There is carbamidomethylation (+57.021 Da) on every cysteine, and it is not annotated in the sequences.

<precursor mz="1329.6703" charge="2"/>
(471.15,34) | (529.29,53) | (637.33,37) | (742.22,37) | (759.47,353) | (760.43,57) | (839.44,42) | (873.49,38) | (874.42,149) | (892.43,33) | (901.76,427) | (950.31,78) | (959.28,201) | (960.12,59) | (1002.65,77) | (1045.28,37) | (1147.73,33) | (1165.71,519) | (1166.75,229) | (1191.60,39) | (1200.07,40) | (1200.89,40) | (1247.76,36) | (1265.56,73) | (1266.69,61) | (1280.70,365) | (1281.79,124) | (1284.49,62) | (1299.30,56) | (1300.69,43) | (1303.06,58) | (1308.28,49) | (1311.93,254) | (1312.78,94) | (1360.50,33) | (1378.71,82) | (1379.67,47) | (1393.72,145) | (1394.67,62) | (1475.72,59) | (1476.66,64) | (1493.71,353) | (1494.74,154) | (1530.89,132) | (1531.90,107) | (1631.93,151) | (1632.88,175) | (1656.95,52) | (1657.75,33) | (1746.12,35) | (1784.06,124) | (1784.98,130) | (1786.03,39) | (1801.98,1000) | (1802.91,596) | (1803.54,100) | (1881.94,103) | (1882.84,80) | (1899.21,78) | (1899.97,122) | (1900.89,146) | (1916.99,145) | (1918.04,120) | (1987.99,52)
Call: VCYFTAN[+0.9840]GITHIDYKDTELLKR
Estimated confidence: 95%
Modifications: deamidation on N7; Molecular formula: C119H184N30O37S; Monoisotopic mass: 2657.3159 Da; Precursor error: +3.8 ppm; Bonds covered: 14 of 21; Protein's organism: Staphylococcus aureus; Measured neutral mass: 2657.326 Da; Order taken from the database: V1-C2, Y3-F4, G8-I9, T17-E18, L19-R22
Fragment assignments: 529.29 is y4 | 742.22 is b6 | 759.47 is y6 | 760.43 is y6 13C | 839.44 is b7-H2O | 874.42 is y7 | 901.76 is y15++ | 959.28 is y16++ | 1002.65 is y8 | 1045.28 is y18++ | 1147.73 is y9-H2O | 1165.71 is y9 | 1166.75 is y9 13C | 1200.07 is y20++ | 1265.56 is b11 | 1266.69 is b11 13C | 1280.70 is y10 | 1281.79 is y10 13C | 1378.71 is b12 | 1379.67 is b12 13C | 1393.72 is y11 | 1394.67 is y11 13C | 1475.72 is b13-H2O | 1476.66 is b13-NH3 | 1493.71 is b13 | 1494.74 is b13 13C | 1530.89 is y12 | 1531.90 is y12 13C | 1631.93 is y13 | 1632.88 is y13 13C | 1656.95 is b14 | 1784.06 is y15-H2O | 1801.98 is y15 | 1802.91 is y15 13C | 1881.94 is b16-H2O | 1899.97 is b16 or y16-NH3 | 1916.99 is y16 | 1918.04 is y16 13C | 1987.99 is y17

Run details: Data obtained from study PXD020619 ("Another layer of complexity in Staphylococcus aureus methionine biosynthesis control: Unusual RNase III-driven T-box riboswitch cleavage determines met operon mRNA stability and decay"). Species of origin: Staphylococcus aureus subsp. aureus str. Newman. Sample conditions: strain: Newman; material: cells; medium: chemically defined medium without methionine; treatment: methionine addition after methionine deprivation; dose: 10 mM methionine; time: 240 min after methionine addition; method: Orbitrap Elite, label-free. The protease here was trypsin. Tandem mass spectra were obtained by CID. MS2 resolution: low (0.5 m/z tolerance).